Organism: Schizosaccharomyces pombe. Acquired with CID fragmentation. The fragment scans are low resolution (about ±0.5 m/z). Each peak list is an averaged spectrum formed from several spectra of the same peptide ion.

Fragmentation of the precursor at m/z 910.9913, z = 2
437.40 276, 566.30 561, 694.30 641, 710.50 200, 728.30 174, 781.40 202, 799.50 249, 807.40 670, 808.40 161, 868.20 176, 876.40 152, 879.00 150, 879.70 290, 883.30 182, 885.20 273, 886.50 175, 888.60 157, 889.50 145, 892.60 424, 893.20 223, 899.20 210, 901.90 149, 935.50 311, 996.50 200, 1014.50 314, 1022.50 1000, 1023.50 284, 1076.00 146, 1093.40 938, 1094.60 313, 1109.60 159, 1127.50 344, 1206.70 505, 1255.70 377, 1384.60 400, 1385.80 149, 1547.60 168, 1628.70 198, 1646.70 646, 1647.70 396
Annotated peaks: y3 437.40; y4 566.30; y5 694.30; b7-H2O 710.50; b7 728.30; b8-H2O 781.40; b8 799.50; y6 807.40; y6 isotope 808.40; b9 886.50; prec-H2O^2+ 901.90; y7 935.50; b10-H2O 996.50; b10 1014.50; y8 1022.50; y8 isotope 1023.50; y9 1093.40; y9 isotope 1094.60; b11-H2O 1109.60; b11 1127.50; y10 1206.70; b12 1255.70; b13 1384.60; b14 1547.60; b15-H2O 1628.70; b15 1646.70; b15 isotope 1647.70
Ranking: {"LEATSLIASQIQEYVR": 0.99}
Elemental formula: C80H133N21O27; Monoisotopic mass: 1819.9680 Da; Bond coverage: 10 of 15; From protein: Urease (ure1, O00084)